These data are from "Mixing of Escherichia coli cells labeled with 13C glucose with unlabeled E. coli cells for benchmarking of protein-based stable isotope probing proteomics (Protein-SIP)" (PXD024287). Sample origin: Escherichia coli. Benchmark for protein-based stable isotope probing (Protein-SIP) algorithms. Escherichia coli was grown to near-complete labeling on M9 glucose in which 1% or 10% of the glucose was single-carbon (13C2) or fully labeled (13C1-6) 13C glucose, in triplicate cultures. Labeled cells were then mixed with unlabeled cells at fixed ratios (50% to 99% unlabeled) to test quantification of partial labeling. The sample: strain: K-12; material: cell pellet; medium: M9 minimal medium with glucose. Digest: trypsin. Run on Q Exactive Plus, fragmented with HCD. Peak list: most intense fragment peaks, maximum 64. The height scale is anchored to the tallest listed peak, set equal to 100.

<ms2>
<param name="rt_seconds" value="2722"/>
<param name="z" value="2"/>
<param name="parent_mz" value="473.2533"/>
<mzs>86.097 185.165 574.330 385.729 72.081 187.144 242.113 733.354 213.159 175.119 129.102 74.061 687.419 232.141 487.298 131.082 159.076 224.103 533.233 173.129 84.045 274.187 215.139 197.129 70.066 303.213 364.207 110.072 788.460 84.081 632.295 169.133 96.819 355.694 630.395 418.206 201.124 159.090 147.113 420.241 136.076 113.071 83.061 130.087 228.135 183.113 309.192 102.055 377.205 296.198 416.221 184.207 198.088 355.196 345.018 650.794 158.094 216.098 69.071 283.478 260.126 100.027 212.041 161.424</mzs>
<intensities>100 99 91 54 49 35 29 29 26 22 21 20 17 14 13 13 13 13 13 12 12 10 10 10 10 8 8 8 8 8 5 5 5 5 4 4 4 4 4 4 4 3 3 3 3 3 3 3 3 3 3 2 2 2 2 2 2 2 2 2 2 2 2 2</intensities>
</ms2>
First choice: VITVDADGR (0.99)
Molecular formula: C39H68N12O15
Precursor mass error: -0.7 ppm
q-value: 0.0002
Measured neutral mass: 944.492 Da
Identified fragments:
175.119  y1
232.141  y2
418.206  y4
533.233  y5
632.295  y6
733.354  y7
213.159  b2
158.094  y1-NH3
296.198  b3-H2O
185.165  a2
173.129  internal TV-CO
183.113  internal TV-H2O
187.144  internal IT-CO
197.129  internal IT-H2O
201.124  internal TV
215.139  internal IT
72.081  immonium V
74.061  immonium T
86.097  immonium L/I
Probably mixed in: ASTISNVVR [z=2] - b2 159.076, b3 260.126, y2 274.187, y4 487.298, y5 574.330, y6 687.419, y7 788.460